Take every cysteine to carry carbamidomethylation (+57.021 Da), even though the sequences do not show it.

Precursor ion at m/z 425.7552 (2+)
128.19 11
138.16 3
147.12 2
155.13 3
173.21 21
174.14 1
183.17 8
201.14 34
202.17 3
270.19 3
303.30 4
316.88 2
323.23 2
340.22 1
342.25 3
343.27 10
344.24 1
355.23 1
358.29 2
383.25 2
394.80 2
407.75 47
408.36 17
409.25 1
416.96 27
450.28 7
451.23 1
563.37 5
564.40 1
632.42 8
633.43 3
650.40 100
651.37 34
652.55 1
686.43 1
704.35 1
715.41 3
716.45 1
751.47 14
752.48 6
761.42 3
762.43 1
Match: VTSIFGVK
Match confidence: near certain, 99%
Formula: C40H67N9O11
Monoisotopic mass: 849.4960 Da
Error: -0.2 ppm
Share of listed intensity explained: 69%
Bond coverage: 6 of 7
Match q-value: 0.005
Measured neutral mass: 849.496 Da
Specificity: one end was not made by the enzyme
What each peak is:
- 147.12: y1
- 173.21: a2
- 183.17: b2-18
- 201.14: b2
- 270.19: b3-18
- 303.30: y3
- 383.25: b4-18
- 416.96: precursor-18^2
- 450.28: y4
- 451.23: y4 13C
- 563.37: y5
- 564.40: y5 13C
- 632.42: y6-18
- 650.40: y6
- 651.37: y6 13C
- 686.43: b7-18
- 751.47: y7
- 752.48: y7 13C

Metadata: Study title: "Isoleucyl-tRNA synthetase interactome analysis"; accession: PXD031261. Taxonomy: Homo sapiens. Sample conditions: strain: HEK293T; material: cells; extract: anti-Flag affinity purification eluate, in-gel tryptic digest. The digest was prepared with trypsin. The instrument in this experiment was Orbitrap Fusion Lumos; ions were fragmented by CID. The fragment scans are low resolution (about ±0.5 m/z).